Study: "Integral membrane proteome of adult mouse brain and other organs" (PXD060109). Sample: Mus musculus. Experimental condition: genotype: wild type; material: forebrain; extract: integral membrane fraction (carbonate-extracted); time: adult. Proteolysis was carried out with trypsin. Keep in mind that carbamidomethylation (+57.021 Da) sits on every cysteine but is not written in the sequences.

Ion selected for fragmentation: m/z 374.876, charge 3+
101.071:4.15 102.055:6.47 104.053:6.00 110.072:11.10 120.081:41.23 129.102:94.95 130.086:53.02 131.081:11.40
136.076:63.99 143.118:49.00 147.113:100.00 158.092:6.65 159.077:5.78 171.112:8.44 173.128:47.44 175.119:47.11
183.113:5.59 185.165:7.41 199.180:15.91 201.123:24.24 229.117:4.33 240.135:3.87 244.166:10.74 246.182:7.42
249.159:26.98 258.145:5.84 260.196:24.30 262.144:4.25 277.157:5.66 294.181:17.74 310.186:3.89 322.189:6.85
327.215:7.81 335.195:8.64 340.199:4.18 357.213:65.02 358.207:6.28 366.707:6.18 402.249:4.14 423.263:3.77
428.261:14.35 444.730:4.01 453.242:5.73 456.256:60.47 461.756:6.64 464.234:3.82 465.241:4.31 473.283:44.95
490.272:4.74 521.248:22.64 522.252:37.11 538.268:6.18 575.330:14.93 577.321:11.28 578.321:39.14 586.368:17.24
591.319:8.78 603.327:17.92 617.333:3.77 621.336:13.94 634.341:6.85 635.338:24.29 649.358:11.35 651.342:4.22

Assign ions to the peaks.
147.113 → y1 +K
260.196 → y2 +I
423.263 → y3 +Y
461.756 → y7^2
201.123 → b2 +SI
129.102 → y1-H2O
130.086 → y1-NH3
453.242 → y7-NH3^2
183.113 → b2-H2O
173.128 → a2
101.071 → imm(Q)
102.055 → imm(E)
136.076 → imm(Y)

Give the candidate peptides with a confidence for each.
SIKENQYIK (0.99)

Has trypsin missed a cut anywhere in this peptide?
1 skipped, after K3.

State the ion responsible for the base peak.
The m/z 147.113 peak is y1, meaning the last residue (K), charge 1+.

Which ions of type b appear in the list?
b2.